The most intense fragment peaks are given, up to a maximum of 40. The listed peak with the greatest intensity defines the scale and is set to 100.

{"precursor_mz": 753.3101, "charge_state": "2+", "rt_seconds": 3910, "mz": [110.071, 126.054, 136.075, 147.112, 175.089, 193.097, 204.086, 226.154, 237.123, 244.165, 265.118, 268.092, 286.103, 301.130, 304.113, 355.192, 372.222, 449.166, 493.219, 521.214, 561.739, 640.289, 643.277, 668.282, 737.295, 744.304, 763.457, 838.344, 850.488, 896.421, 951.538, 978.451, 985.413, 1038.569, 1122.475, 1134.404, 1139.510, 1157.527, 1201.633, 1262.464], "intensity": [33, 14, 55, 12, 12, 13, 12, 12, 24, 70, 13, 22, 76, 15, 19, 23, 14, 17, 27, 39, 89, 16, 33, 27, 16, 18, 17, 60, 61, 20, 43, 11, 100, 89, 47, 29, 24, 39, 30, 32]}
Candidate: GYYHFTTC(mmts)DQPK
Conf.: 0.99
Alternatives: n/a
Chemical formula: C67H92N16O20S2
Calculated mass: 1504.6115 Da
Mass error: -3.9 ppm
Bonds covered: 8 of 11
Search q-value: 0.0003
Observed mass: 1504.606 Da
Order not shown by the fragments: G1-Y2, T7-D9
Peak labels: {"985.413": "y8", "561.739": "y9 2+", "244.165": "y2", "838.344": "y7", "136.075": "imm. Y", "1122.475": "y9", "521.214": "b4", "643.277": "y10 2+", "110.071": "imm. H", "1262.464": "b10", "1134.404": "b9", "493.219": "a4", "668.282": "b5", "355.192": "y3-NH3", "744.304": "parent-H2O 2+", "640.289": "a5", "737.295": "y6", "301.130": "int(YH)", "372.222": "y3", "193.097": "a2", "226.154": "y2-H2O", "147.112": "y1"}

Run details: The digesting enzyme was trypsin. The peptides were measured on LTQ Orbitrap Elite.